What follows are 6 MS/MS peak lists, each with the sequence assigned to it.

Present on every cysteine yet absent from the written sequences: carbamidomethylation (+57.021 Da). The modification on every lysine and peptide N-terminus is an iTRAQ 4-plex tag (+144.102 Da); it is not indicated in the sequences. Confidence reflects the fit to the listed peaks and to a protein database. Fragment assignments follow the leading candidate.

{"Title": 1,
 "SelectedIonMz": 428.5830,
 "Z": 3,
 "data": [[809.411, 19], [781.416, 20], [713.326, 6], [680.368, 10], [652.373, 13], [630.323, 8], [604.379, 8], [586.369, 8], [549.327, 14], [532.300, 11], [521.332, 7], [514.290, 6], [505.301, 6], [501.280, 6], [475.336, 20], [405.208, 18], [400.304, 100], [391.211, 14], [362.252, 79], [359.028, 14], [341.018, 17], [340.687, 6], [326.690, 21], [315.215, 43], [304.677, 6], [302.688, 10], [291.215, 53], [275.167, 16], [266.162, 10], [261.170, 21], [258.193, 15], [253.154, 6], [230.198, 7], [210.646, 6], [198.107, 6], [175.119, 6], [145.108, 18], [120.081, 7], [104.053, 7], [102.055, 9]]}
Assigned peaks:
  291.22 y1 +K
  362.25 y2 +A
  475.34 y3 +L
  604.38 y4 +E
  549.33 b3 +RFT
  275.17 b3^2
  680.37 b4 +M
  340.69 b4^2
  809.41 b5 +E
  405.21 b5^2
  586.37 y4-H2O
  532.30 b3-NH3
  266.16 b3-H2O^2
  521.33 a3
  652.37 a4
  781.42 a5
  102.06 immonium E
  104.05 immonium M
  120.08 immonium F
  145.11 cleaved tag
Proposed peptide: RFTMELAK
Probability: 99%
Elemental formula: C52[13C]6H98N14[15N]2O14S
Theoretical neutral mass: 1282.7311 Da
Error: -3.1 ppm
Matched intensity: 52%

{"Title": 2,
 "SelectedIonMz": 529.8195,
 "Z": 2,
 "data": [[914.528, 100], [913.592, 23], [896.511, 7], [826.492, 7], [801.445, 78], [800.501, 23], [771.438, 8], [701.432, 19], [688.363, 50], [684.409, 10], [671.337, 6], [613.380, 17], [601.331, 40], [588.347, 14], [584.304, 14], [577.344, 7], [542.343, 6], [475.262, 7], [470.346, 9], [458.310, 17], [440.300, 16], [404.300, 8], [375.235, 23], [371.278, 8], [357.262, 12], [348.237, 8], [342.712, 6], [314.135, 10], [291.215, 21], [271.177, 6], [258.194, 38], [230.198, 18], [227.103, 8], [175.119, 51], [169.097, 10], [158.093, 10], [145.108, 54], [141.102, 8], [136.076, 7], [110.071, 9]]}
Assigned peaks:
  175.12 y1 +R
  375.24 y3 +SL
  601.33 y5 +PE
  688.36 y6 +S
  801.45 y7 +L
  258.19 b1 +L
  371.28 b2 +L
  458.31 b3 +S
  684.41 b5 +PE
  771.44 b6 +S
  158.09 y1-NH3
  271.18 y2-NH3
  584.30 y5-NH3
  671.34 y6-NH3
  440.30 b3-H2O
  230.20 a1
  227.10 int. PE
  314.14 int. SPE
  145.11 cleaved tag
Proposed peptide: LLSPESLR
Probability: 99%
Elemental formula: C44[13C]3H83N12[15N]O14
Theoretical neutral mass: 1057.6253 Da
Error: -0.8 ppm
Matched intensity: 59%

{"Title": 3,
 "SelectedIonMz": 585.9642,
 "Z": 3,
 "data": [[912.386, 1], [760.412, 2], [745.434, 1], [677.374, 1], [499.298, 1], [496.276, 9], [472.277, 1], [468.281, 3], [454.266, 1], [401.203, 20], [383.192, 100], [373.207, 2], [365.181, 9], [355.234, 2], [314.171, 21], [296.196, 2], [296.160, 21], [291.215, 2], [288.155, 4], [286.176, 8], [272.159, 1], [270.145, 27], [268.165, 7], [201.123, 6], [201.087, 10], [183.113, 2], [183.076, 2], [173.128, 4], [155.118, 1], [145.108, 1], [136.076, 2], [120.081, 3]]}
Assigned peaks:
  499.30 y4
  745.43 y6 +FV
  912.39 b6
  120.08 immonium F
  145.11 cleaved tag
Proposed peptide: NFDFEDVFVNIPR
Probability: 90%
Elemental formula: C79[13C]3H118N19[15N]O23
Theoretical neutral mass: 1754.8750 Da
Error: -2.4 ppm
Matched intensity: 3%

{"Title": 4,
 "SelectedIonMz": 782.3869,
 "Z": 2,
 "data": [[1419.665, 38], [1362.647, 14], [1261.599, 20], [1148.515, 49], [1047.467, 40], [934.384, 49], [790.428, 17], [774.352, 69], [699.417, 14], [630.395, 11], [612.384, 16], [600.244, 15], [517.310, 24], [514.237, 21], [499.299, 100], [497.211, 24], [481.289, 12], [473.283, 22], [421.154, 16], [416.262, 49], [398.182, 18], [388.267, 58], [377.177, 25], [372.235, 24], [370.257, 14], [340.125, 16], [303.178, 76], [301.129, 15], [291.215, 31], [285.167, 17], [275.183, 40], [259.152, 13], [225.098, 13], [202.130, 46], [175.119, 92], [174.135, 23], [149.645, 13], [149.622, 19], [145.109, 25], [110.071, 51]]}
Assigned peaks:
  175.12 y1 +R
  377.18 y3 +SD
  514.24 y4 +H
  774.35 y6 +PY
  934.38 y7 +C
  1047.47 y8 +L
  1148.52 y9 +T
  1261.60 y10 +L
  1362.65 y11 +T
  202.13 b1 +G
  303.18 b2 +T
  416.26 b3 +L
  517.31 b4 +T
  630.40 b5 +L
  790.43 b6 +C
  497.21 y4-NH3
  285.17 b2-H2O
  499.30 b4-H2O
  612.38 b5-H2O
  174.14 a1
  275.18 a2
  388.27 a3
  225.10 int. HS
  301.13 int. YH
  340.13 int. HSD
  398.18 int. PYH
  421.15 int. CPY
  600.24 int. PYHSD
  110.07 immonium H
  145.11 cleaved tag
Proposed peptide: GTLTLCPYHSDR
Probability: 99%
Elemental formula: C64[13C]3H106N19[15N]O21S
Theoretical neutral mass: 1562.7633 Da
Error: -2.6 ppm
Matched intensity: 84%

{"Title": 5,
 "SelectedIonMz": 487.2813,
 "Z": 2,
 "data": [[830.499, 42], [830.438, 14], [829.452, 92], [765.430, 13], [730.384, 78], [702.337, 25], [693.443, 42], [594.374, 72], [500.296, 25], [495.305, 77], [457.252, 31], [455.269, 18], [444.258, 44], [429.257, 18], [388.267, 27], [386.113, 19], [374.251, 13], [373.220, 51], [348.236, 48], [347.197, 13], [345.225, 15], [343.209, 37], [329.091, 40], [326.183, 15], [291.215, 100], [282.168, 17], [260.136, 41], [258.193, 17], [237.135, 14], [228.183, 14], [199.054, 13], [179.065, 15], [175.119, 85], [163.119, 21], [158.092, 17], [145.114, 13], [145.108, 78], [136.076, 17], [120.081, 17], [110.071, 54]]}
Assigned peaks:
  175.12 y1 +R
  730.38 y7
  429.26 b3 +VGQ
  500.30 b4 +A
  158.09 y1-NH3
  145.11 cleaved tag
Proposed peptide: VGQALGER
Probability: 99%
Elemental formula: C38[13C]3H72N13[15N]O13
Theoretical neutral mass: 972.5474 Da
Error: +0.6 ppm
Matched intensity: 22%

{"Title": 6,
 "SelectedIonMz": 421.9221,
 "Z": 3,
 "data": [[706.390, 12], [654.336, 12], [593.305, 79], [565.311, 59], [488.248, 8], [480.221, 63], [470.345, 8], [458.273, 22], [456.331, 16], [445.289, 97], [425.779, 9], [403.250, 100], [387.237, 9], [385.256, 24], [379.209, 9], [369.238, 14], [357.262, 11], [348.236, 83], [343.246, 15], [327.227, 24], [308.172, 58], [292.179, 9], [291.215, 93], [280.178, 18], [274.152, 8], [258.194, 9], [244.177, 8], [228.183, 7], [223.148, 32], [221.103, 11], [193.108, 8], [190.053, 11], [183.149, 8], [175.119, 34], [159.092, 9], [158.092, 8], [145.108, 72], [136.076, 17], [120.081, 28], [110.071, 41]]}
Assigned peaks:
  291.22 y1 +K
  348.24 y2 +G
  445.29 y3 +P
  223.15 y3^2
  308.17 b1 +Y
  480.22 b3 +DG
  593.31 b4 +I
  706.39 b5 +I
  280.18 a1
  565.31 a4
  136.08 immonium Y
  145.11 cleaved tag
Proposed peptide: YDGIILPGK
Probability: 99%
Elemental formula: C54[13C]6H98N12[15N]2O15
Theoretical neutral mass: 1262.7478 Da
Error: -2.6 ppm
Matched intensity: 59%

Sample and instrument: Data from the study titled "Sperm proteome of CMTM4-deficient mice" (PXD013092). Organism(s): Mus musculus. Sample details: material: sperm; itraq mix: Cmtm4 knockout and wild type. Peptides were generated by digestion with trypsin. Instrument = Q Exactive.